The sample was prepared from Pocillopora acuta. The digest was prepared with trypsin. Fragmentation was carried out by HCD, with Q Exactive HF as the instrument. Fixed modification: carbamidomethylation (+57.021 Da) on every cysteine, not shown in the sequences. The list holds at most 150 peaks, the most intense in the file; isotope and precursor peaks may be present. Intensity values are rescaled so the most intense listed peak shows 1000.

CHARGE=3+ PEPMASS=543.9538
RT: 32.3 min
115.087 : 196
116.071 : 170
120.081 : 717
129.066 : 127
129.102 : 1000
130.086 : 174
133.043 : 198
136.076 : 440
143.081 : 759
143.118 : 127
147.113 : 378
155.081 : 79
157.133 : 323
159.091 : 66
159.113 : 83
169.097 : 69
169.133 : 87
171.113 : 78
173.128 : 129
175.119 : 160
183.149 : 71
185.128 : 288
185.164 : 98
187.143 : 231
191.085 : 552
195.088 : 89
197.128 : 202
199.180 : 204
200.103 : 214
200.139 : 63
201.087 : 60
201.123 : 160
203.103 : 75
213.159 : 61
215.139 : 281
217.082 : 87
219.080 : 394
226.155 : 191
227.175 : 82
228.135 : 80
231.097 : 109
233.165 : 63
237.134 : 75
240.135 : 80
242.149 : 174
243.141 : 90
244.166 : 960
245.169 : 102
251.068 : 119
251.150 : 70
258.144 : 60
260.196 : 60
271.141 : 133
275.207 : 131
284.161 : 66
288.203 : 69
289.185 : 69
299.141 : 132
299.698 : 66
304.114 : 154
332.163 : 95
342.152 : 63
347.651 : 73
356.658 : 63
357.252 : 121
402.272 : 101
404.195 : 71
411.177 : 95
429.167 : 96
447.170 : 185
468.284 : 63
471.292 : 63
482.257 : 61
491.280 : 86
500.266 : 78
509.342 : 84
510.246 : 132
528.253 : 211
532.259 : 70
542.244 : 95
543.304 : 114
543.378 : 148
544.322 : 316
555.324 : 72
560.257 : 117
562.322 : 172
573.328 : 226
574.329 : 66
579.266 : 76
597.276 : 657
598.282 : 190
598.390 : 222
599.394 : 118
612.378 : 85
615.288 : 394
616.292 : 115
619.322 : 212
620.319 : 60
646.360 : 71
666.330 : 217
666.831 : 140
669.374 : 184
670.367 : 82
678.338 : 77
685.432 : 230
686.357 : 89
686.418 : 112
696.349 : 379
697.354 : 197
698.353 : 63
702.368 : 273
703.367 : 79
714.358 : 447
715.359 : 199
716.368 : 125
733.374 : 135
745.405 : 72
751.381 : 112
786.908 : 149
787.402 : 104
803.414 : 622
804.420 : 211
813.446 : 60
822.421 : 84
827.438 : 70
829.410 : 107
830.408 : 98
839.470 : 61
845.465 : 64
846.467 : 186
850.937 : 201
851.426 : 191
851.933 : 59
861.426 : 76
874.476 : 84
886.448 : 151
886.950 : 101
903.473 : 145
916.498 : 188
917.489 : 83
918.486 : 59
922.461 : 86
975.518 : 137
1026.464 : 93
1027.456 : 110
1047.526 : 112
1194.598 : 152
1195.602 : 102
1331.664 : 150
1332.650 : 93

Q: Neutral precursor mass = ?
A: By the relation M = (m/z − 1.00728) × 3, M is 1628.840 Da.

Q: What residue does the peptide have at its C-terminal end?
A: Lysine [K].

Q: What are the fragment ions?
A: 147.113 y1; 244.166 y2; 357.252 y3; 573.328 y5; 702.368 y6; 803.414 y7; 916.498 y8; 195.088 b2; 342.152 b3; 528.253 b5; 615.288 b6; 714.358 b7; 827.438 b8; 129.102 y1-H2O; 130.086 y1-NH3; 226.155 y2-H2O; 468.284 y4-H2O; 411.177 b4-H2O; 510.246 b5-H2O; 597.276 b6-H2O; 299.141 b6-H2O^2; 696.349 b7-H2O; 733.374 b14-H2O^2; 500.266 a5; 447.170 internal TESE; 120.081 Imm-F; 245.169 y2+i; 574.329 y5+i; 598.282 b6-H2O+i; 616.292 b6+i; 697.354 b7-H2O+i; 698.353 b7-H2O+2i; 703.367 y6+i; 715.359 b7+i; 716.368 b7+2i; 804.420 y7+i

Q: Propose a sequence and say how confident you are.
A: HGFSVSVITESEIPK
Probability: 99%
Alternatives: none